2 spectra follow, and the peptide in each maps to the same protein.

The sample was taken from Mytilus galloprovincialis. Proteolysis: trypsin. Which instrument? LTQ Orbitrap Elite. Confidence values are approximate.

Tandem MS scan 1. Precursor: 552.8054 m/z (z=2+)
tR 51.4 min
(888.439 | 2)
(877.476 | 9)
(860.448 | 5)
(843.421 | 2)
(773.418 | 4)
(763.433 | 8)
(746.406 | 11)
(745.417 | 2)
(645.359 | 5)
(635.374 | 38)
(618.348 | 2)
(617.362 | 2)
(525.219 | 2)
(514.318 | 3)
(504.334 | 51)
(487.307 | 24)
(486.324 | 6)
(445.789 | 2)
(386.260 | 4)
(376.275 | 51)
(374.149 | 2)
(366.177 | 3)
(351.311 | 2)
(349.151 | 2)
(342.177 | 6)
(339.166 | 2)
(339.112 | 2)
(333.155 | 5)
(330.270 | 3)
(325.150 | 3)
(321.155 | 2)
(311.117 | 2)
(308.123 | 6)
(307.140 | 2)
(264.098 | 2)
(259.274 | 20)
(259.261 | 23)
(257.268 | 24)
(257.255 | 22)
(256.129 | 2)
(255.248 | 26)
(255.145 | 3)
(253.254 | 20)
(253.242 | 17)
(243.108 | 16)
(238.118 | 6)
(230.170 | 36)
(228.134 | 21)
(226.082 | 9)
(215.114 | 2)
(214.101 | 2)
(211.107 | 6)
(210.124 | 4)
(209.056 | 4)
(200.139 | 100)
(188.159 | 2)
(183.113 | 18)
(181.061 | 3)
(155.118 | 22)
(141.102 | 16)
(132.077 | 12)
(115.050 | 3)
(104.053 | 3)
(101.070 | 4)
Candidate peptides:
- NINQMQK(tmt) - very high
Marked peaks: 376.275 = y1 +K(tmt), 504.334 = y2 +Q, 635.374 = y3 +M, 763.433 = y4 +Q, 877.476 = y5 +N, 228.134 = b2 +NI, 342.177 = b3 +N, 486.324 = y2-H2O, 487.307 = y2-NH3, 617.362 = y3-H2O, 618.348 = y3-NH3, 745.417 = y4-H2O, 746.406 = y4-NH3, 860.448 = y5-NH3, 210.124 = b2-H2O, 211.107 = b2-NH3, 325.150 = b3-NH3, 200.139 = a2, 215.114 = int NQ-CO, 243.108 = int NQ, 374.149 = int NQM, 101.070 = imm Q, 104.053 = imm M, 230.170 = whole tag

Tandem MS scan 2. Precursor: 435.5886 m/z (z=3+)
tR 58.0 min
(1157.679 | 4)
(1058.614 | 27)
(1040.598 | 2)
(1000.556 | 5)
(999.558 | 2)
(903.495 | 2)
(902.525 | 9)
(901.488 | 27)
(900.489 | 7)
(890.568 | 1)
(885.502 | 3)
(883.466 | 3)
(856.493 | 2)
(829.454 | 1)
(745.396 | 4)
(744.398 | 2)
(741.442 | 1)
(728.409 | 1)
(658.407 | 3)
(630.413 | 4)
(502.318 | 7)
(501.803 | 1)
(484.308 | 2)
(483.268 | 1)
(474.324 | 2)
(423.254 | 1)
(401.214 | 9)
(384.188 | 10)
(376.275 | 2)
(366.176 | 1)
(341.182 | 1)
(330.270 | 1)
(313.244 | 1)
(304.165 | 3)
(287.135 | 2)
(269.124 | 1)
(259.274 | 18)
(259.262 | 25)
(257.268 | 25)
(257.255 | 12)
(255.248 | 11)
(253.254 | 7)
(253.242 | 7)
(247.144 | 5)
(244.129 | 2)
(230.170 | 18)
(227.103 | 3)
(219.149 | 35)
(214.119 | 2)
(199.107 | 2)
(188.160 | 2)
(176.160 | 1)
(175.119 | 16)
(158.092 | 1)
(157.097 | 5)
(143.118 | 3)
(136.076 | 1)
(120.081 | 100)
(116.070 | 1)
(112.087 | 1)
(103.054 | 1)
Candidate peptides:
- FVGVGSK(tmt)PER - very high
Marked peaks: 175.119 = y1 +R, 401.214 = y3 +PE, 423.254 = y5 2+ +SK(tmt), 902.525 = y6 +G, 1058.614 = y8 +GV, 1157.679 = y9 +V, 247.144 = b2 +FV, 304.165 = b3 +G, 158.092 = y1-NH3, 287.135 = y2-NH3, 384.188 = y3-NH3, 741.442 = y4-NH3, 885.502 = y6-NH3, 1040.598 = y8-H2O, 219.149 = a2, 157.097 = int VG, 199.107 = int PE-CO, 214.119 = int GVG, 227.103 = int PE, 244.129 = int VGS, 484.308 = int GSK(tmt)-H2O, 502.318 = int GSK(tmt), 112.087 = imm R-NH3, 120.081 = imm F, 230.170 = whole tag

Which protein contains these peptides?
Vitellogenin (MGAL_10B083961, A0A8B6F3S5).